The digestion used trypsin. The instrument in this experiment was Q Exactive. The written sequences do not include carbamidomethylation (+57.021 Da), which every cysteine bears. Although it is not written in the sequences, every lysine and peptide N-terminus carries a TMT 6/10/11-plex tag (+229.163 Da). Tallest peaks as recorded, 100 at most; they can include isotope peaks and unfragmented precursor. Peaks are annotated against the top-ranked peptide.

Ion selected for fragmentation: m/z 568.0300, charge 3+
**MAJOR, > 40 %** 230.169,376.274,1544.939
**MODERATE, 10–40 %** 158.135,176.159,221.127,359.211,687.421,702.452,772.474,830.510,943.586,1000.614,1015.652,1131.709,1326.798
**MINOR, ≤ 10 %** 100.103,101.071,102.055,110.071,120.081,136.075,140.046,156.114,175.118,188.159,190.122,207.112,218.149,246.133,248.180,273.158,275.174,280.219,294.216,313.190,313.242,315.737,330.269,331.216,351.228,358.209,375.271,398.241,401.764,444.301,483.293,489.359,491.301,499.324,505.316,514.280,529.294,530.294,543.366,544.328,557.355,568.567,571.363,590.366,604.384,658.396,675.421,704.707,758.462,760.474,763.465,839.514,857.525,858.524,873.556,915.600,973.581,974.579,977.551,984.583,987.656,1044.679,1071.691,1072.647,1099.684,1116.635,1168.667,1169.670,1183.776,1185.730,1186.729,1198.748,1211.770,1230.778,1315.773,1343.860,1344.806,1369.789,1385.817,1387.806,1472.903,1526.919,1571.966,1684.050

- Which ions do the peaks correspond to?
    102.055 E immonium
  230.169 intact tag
  331.216 a1
  359.211 b1
  376.274 y1
  444.301 a2
  491.301 y2
  499.324 b5-H2O++
  543.366 a3
  557.355 y6-H2O++
  571.363 b3
  590.366 y3
  658.396 b4
  687.421 y4
  987.656 a5
  1015.652 b5
  1044.679 y5
  1131.709 y6
  1183.776 a7
  1211.770 b7
  1230.778 y7
  1326.798 b8
  1343.860 y8

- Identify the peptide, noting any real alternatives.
  EIVSKPVDK - 99%

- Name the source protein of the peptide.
  Collagen alpha-3(VI) chain (NEMVEDRAFT_v1g213152, A7SJB7), residues 780 to 788.